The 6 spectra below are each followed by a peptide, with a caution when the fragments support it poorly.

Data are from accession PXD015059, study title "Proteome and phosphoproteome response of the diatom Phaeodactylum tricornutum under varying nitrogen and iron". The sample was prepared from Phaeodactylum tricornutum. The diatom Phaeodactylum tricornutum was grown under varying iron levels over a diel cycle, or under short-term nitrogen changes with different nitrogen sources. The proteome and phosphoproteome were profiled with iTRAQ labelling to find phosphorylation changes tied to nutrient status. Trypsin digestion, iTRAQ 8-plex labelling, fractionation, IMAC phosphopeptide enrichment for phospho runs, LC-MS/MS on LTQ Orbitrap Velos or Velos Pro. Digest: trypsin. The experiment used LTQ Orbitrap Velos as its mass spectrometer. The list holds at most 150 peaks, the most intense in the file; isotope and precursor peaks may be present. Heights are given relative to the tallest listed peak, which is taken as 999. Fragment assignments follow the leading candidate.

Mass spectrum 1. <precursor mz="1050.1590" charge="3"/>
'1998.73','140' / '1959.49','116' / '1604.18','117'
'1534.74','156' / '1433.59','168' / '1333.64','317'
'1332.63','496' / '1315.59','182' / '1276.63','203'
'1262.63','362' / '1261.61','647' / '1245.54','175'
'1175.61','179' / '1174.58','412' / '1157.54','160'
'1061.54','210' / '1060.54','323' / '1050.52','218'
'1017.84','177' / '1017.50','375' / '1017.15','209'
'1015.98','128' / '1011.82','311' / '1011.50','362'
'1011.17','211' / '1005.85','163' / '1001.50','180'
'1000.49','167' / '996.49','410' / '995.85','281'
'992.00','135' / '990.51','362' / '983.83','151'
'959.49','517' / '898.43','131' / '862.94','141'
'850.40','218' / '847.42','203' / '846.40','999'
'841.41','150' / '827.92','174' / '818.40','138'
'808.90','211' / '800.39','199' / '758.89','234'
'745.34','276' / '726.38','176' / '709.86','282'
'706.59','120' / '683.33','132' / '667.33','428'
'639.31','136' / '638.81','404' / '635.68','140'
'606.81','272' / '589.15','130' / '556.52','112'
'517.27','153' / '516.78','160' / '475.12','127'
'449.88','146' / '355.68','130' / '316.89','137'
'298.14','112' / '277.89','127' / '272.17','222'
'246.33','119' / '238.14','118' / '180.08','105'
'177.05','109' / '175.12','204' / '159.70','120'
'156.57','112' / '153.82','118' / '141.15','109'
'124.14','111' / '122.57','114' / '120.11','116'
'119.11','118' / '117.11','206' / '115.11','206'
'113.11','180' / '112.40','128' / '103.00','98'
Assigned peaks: 113.11 -> reporter ion, 115.11 -> reporter ion, 117.11 -> reporter ion, 119.11 -> reporter ion, 120.11 -> reporter ion, 175.12 -> y1, 272.17 -> y2, 516.78 -> b6^2, 517.27 -> b6^2 M+1, 638.81 -> b8^2, 639.31 -> b8^2 M+1, 667.33 -> b9^2, 745.34 -> y7, 808.90 -> b12-H3PO4^2, 846.40 -> y8, 959.49 -> y9, 1017.15 -> precursor-H3PO4^3, 1060.54 -> y10, 1061.54 -> y10 M+1, 1157.54 -> y11-NH3, 1174.58 -> y11, 1261.61 -> y12, 1276.63 -> b8, 1332.63 -> y13, 1333.64 -> y13 M+1, 1534.74 -> y15
Best hit: [iTRAQ8plex]-TRPM[Oxidation]PEEDGIS[Phospho]TTASNTLTNNSSAPR picked at isotope +1 (90%) or [iTRAQ8plex]-TRPM[Oxidation]PEEDGIST[Phospho]TASNTLTNNSSAPR picked at isotope +1 (5%)
The peaks do not settle the modification site.
Molecular formula: C117[13C]7H208N38[15N]O52PS
Bond coverage: 13 of 25

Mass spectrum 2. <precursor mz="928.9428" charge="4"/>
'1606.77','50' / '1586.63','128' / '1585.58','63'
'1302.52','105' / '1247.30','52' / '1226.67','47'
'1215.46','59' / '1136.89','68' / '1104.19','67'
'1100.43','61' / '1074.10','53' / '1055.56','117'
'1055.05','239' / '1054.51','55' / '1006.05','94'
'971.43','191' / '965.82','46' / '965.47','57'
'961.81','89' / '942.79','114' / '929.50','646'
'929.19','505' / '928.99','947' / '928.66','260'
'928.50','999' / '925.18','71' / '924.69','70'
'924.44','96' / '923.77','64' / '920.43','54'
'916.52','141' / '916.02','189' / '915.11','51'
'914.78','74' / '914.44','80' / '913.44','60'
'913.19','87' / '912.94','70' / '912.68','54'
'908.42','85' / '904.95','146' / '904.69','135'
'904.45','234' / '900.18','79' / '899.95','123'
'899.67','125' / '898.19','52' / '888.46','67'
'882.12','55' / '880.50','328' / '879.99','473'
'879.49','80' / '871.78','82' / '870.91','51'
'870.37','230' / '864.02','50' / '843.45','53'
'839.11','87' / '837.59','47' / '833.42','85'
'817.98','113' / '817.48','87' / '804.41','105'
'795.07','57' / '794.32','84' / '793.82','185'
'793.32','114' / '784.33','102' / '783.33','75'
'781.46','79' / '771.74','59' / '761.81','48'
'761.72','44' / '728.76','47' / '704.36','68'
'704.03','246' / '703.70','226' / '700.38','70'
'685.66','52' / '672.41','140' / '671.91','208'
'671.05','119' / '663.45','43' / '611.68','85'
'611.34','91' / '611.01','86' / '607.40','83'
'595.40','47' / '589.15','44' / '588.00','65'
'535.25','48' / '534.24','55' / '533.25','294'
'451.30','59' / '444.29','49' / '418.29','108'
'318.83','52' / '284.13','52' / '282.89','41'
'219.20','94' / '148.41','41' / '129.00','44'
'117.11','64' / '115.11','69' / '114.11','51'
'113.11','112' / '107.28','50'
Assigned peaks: 113.11 -> reporter ion, 114.11 -> reporter ion, 115.11 -> reporter ion, 117.11 -> reporter ion, 418.29 -> b1, 533.25 -> y4, 588.00 -> b10^3, 607.40 -> b5^2, 671.91 -> b6^2, 672.41 -> b6^2 M+1, 781.46 -> b4, 783.33 -> y6, 784.33 -> y14-H2O^2, 793.32 -> y14^2, 793.82 -> y14^2 M+1, 794.32 -> y14^2 M+2, 817.48 -> b9^2, 817.98 -> b9^2 M+1, 870.37 -> y7, 912.68 -> precursor-CH4SO^4, 912.94 -> precursor-CH4SO^4 M+1, 913.19 -> precursor-CH4SO^4 M+2, 913.44 -> precursor-CH4SO^4 M+3, 914.44 -> b19^3, 916.02 -> b11-H3PO4^2, 916.52 -> b11-H3PO4^2 M+1, 924.44 -> precursor-NH3^4, 924.69 -> precursor-NH3^4 M+1, 971.43 -> y8, 1055.05 -> b13-H2O^2, 1055.56 -> b13-H2O^2 M+1, 1302.52 -> y11
Best hit: [iTRAQ8plex]-ISLYK[iTRAQ8plex]EPGHQS[Phospho]PTPGESDETSSYPM[Oxidation]NR picked at isotope +1 (85%) or [iTRAQ8plex]-ISLYK[iTRAQ8plex]EPGHQSPT[Phospho]PGESDETSSYPM[Oxidation]NR picked at isotope +1 (5%)
The peaks do not settle the modification site.
Molecular formula: C142[13C]14H244N41[15N]2O57PS
Bond coverage: 12 of 26

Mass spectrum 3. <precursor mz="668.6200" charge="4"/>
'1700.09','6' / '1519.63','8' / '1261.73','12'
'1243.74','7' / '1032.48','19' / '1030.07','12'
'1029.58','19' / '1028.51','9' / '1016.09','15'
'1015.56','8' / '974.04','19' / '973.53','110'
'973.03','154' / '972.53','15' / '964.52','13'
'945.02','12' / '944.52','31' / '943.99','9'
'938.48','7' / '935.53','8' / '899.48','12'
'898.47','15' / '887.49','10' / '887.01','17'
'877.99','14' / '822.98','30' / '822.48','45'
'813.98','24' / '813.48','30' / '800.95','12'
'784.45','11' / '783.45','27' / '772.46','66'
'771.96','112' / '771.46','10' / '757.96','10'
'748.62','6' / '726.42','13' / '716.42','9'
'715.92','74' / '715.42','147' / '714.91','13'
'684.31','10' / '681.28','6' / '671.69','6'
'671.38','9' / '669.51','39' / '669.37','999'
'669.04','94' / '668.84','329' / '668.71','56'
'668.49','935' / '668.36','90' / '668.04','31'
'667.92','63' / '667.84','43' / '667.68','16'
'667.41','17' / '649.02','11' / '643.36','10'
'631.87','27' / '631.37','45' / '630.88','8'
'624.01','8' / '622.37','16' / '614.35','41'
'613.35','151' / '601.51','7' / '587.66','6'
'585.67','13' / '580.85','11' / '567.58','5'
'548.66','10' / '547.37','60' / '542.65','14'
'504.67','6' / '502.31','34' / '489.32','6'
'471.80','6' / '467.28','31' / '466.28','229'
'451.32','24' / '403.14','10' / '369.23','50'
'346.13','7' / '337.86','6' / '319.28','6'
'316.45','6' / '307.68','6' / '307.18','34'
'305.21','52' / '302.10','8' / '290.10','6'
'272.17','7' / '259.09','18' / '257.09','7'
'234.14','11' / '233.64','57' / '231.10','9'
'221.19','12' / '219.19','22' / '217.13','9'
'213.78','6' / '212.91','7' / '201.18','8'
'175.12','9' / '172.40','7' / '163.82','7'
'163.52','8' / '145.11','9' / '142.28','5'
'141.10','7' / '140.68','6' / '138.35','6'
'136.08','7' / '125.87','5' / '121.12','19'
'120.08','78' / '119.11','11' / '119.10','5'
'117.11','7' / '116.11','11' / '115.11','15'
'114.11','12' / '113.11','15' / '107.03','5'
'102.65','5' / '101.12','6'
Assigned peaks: 113.11 -> reporter ion, 114.11 -> reporter ion, 115.11 -> reporter ion, 116.11 -> reporter ion, 117.11 -> reporter ion, 119.11 -> reporter ion, 121.12 -> reporter ion, 175.12 -> y1, 231.10 -> internal TE, 233.64 -> y4^2, 234.14 -> y4^2 M+1, 272.17 -> y2, 305.21 -> intact tag, 307.18 -> y5^2, 307.68 -> y5^2 M+1, 369.23 -> y3, 466.28 -> y4, 467.28 -> y4 M+1, 580.85 -> b4^2, 613.35 -> y5, 614.35 -> y5 M+1, 622.37 -> b5-H2O^2, 631.37 -> b5^2, 631.87 -> b5^2 M+1, 671.38 -> b6-NH3^2, 715.42 -> b7^2, 715.92 -> b7^2 M+1, 716.42 -> b7^2 M+2, 726.42 -> y6, 771.96 -> b8^2, 772.46 -> b8^2 M+1, 783.45 -> y7, 784.45 -> y7 M+1, 813.48 -> b9-H2O^2, 813.98 -> b9-H2O^2 M+1, 822.48 -> b9^2, 822.98 -> b9^2 M+1, 877.99 -> b10-H2O^2, 887.01 -> b10^2, 898.47 -> y8, 899.48 -> y8 M+1, 935.53 -> b11-H2O^2, 944.52 -> b11^2, 945.02 -> b11^2 M+1, 964.52 -> b12-NH3^2, 973.03 -> b12^2, 973.53 -> b12^2 M+1, 1029.58 -> b13^2, 1030.07 -> b13^2 M+1, 1243.74 -> b5-H2O, 1261.73 -> b5
Best hit: [iTRAQ8plex]-K[iTRAQ8plex]FEFTPALTEDGIFPPPR picked at isotope +1 (99%)
Molecular formula: C112[13C]14H192N28[15N]2O33
Bond coverage: 13 of 17

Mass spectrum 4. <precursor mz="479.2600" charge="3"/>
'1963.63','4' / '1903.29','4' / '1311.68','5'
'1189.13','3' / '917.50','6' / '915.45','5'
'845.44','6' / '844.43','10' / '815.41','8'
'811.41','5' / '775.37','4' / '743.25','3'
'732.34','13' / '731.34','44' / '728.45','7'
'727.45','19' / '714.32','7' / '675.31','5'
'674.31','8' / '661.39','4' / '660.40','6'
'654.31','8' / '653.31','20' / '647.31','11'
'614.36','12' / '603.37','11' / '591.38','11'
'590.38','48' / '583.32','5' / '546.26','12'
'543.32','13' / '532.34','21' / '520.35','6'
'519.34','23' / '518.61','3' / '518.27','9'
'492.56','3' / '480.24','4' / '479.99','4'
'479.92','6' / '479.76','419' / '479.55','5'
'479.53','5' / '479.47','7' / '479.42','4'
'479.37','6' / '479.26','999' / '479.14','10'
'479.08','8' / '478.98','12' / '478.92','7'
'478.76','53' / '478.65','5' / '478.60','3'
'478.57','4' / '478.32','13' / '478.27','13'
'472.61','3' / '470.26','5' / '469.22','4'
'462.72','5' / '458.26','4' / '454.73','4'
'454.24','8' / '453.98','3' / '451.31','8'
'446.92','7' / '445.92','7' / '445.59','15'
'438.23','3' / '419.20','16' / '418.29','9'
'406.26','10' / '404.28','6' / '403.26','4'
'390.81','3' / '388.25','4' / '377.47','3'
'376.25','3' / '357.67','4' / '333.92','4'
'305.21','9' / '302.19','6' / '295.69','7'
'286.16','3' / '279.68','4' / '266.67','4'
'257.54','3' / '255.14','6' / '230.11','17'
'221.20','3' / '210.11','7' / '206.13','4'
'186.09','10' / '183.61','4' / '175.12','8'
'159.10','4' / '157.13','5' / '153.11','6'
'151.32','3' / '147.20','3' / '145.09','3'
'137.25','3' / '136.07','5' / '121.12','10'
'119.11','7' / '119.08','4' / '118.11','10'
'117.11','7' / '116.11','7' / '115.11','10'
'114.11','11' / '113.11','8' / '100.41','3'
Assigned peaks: 113.11 -> reporter ion, 114.11 -> reporter ion, 115.11 -> reporter ion, 116.11 -> reporter ion, 117.11 -> reporter ion, 118.11 -> reporter ion, 119.11 -> reporter ion, 121.12 -> reporter ion, 175.12 -> y1, 210.11 -> y3^2, 418.29 -> b1, 419.20 -> y3, 478.92 -> precursor^3, 518.27 -> y4, 532.34 -> b2, 583.32 -> y5-CH4SO, 603.37 -> b3, 647.31 -> y5, 775.37 -> y6, 917.50 -> b6
Best hit: [iTRAQ8plex]-LNAGQEVPM[Oxidation]R picked at isotope +1 (99%)
Molecular formula: C53[13C]7H103N18[15N]O19S
Bond coverage: 8 of 9

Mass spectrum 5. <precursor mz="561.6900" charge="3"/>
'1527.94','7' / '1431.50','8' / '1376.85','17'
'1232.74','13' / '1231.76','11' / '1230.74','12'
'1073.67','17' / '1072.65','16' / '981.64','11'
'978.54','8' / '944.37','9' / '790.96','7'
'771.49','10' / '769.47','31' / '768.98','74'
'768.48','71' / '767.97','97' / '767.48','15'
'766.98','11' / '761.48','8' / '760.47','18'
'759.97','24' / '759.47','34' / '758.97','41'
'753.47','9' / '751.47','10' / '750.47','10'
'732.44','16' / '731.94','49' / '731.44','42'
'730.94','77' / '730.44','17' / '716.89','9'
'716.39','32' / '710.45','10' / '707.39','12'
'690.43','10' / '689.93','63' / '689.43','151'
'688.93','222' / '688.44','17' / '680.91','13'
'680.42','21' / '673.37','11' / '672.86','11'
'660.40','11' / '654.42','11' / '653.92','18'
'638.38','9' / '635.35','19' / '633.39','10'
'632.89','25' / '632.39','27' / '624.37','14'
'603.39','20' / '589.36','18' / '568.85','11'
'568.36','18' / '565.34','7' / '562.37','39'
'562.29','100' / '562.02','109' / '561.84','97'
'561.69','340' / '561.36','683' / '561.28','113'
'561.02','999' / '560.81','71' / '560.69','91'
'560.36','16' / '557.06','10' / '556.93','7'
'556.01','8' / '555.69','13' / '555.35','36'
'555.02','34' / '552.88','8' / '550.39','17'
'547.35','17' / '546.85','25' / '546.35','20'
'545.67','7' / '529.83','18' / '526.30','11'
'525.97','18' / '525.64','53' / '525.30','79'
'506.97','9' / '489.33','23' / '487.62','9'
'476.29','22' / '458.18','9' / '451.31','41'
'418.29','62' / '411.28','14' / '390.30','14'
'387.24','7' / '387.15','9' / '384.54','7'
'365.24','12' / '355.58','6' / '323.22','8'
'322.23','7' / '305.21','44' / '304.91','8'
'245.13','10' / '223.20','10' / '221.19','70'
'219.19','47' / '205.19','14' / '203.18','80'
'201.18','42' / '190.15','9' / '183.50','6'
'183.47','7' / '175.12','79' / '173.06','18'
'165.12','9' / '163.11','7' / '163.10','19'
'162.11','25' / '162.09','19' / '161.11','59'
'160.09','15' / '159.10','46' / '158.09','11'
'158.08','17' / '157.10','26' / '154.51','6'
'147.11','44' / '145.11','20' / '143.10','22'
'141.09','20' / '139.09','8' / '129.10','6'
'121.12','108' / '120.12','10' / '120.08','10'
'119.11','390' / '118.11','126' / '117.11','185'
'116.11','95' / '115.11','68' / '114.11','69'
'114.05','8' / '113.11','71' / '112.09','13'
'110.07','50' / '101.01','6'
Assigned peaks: 112.09 -> immonium R-NH3, 113.11 -> reporter ion, 114.11 -> reporter ion, 115.11 -> reporter ion, 116.11 -> reporter ion, 117.11 -> reporter ion, 118.11 -> reporter ion, 119.11 -> reporter ion, 120.12 -> reporter ion, 121.12 -> reporter ion, 158.09 -> y1-NH3, 175.12 -> y1, 245.13 -> y2-NH3, 305.21 -> intact tag, 390.30 -> a1, 418.29 -> b1, 476.29 -> y4, 546.35 -> b2, 546.85 -> b4^2, 547.35 -> b4^2 M+1, 555.02 -> precursor-H2O^3, 555.35 -> precursor-H2O^3 M+1, 555.69 -> precursor-H2O^3 M+2, 561.02 -> precursor^3, 568.36 -> y7^2, 589.36 -> y5, 603.39 -> b5^2, 632.39 -> y8^2, 632.89 -> y8^2 M+1, 633.39 -> y8^2 M+2, 653.92 -> b6^2, 654.42 -> b6^2 M+1, 660.40 -> b3, 710.45 -> b7^2
Best hit: [iTRAQ8plex]-LQNK[iTRAQ8plex]ITLSR picked at isotope +2 (99%)
Molecular formula: C60[13C]14H133N21[15N]2O20
Bond coverage: 8 of 8

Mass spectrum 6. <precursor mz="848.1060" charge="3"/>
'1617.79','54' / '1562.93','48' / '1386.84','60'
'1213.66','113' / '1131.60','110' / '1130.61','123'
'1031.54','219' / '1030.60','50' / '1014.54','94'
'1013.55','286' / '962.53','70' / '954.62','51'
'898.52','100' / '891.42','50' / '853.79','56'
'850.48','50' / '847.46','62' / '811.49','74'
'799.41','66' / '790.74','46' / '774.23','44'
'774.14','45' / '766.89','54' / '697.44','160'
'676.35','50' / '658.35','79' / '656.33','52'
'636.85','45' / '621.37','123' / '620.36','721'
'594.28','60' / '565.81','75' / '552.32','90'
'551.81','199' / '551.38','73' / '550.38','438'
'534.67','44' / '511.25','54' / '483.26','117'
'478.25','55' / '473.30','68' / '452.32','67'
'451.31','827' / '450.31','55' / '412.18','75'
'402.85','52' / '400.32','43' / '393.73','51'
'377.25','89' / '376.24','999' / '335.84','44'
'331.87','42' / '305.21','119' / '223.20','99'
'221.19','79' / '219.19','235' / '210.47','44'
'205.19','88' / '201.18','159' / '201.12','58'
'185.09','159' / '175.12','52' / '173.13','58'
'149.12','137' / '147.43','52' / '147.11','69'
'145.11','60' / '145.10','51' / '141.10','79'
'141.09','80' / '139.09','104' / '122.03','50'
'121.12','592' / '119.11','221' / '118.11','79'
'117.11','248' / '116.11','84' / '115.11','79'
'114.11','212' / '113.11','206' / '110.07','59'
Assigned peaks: 113.11 -> reporter ion, 114.11 -> reporter ion, 115.11 -> reporter ion, 116.11 -> reporter ion, 117.11 -> reporter ion, 118.11 -> reporter ion, 119.11 -> reporter ion, 121.12 -> reporter ion, 173.13 -> internal VT-CO, 185.09 -> internal PS, 201.12 -> internal VT, 305.21 -> intact tag, 376.24 -> b1, 377.25 -> b1 M+1, 451.31 -> y1, 452.32 -> y1 M+1, 473.30 -> b2, 550.38 -> y2, 620.36 -> b3, 621.37 -> b3 M+1, 697.44 -> y3, 811.49 -> y4, 898.52 -> y5, 1013.55 -> y6, 1031.54 -> b8-H3PO4, 1130.61 -> b9-H3PO4, 1213.66 -> y8
Best hit: [iTRAQ8plex]-APFPSTGS[Phospho]VTTVDSNFVK[iTRAQ8plex] (55%) or [iTRAQ8plex]-APFPS[Phospho]TGSVTTVDSNFVK[iTRAQ8plex] (30%) or [iTRAQ8plex]-APFPST[Phospho]GSVTTVDSNFVK[iTRAQ8plex] (10%)
The peaks do not settle the modification site.